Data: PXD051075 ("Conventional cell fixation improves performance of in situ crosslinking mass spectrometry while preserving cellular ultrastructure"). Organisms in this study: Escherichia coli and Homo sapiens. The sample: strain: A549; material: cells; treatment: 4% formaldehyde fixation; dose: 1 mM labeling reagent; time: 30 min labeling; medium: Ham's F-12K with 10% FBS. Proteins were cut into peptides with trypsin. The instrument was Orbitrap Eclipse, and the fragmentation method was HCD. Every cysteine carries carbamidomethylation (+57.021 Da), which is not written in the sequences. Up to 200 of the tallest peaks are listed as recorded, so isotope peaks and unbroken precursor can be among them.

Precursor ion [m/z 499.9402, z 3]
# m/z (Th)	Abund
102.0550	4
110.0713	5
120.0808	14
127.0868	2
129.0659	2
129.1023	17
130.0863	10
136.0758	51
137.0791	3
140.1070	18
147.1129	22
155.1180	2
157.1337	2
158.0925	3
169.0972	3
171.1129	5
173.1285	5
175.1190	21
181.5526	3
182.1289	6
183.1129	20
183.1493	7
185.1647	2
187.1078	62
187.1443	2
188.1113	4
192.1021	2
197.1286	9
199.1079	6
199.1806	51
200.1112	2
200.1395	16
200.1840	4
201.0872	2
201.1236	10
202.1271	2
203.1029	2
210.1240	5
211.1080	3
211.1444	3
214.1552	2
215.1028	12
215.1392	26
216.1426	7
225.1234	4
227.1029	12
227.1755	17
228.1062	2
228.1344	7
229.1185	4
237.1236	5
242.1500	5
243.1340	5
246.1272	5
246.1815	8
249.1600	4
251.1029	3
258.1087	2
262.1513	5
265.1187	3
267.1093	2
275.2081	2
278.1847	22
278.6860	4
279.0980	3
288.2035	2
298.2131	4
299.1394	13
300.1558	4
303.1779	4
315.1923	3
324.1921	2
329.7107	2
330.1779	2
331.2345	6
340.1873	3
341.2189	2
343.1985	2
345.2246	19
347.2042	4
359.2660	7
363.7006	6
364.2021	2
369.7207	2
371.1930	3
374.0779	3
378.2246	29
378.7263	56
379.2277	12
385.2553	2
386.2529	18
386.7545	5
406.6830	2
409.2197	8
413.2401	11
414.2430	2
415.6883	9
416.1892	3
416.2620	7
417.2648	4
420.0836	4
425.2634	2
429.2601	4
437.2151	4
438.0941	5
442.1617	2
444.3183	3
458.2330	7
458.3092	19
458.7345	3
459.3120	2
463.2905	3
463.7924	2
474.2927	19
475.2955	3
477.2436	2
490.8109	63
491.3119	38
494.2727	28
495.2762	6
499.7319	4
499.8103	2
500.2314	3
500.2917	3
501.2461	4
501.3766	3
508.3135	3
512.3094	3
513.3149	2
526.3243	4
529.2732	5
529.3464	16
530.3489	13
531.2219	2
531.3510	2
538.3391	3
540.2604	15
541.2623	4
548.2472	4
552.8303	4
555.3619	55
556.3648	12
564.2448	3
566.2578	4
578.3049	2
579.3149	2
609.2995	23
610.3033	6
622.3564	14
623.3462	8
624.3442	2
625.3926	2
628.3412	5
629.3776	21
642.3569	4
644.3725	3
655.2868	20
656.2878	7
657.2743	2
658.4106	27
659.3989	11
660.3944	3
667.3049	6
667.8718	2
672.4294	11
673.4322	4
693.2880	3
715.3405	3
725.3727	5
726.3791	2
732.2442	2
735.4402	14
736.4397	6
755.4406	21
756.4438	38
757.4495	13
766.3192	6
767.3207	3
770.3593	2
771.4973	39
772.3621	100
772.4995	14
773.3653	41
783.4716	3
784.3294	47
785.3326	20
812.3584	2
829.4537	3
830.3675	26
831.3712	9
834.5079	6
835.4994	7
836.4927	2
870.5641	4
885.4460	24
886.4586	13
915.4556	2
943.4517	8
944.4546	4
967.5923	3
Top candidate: YTEHK[Propionyl]DIPLGIR [90%]
Mods: propionylation on K5
Error: +0.0 ppm
Matched intensity: 16%
Bonds covered: 11 of 11
Protein: Nuclear protein localization protein 4 homolog (NPLOC4, Q8TAT6)
Residues: 256-267
Protein's organism: Homo sapiens
Labelled peaks: {"102.06": "imm. E", "110.07": "imm. H", "136.08": "imm. Y", "137.08": "imm. Y iso1", "158.09": "y1-NH3", "175.12": "y1", "237.12": "a2", "265.12": "b2", "278.18": "y5++", "278.69": "y5++ iso1", "288.20": "y2", "345.22": "y3", "406.68": "b6-H2O++", "415.69": "b6++", "416.19": "b6++ iso1", "458.31": "y4", "459.31": "y4 iso1", "531.22": "b4", "538.34": "y5-NH3", "552.83": "y9++", "555.36": "y5", "556.36": "y5 iso1", "667.87": "y11++", "715.34": "b5", "783.47": "y7", "812.36": "b6-H2O", "830.37": "b6", "831.37": "b6 iso1", "915.46": "a7", "943.45": "b7", "944.45": "b7 iso1", "967.59": "y8"}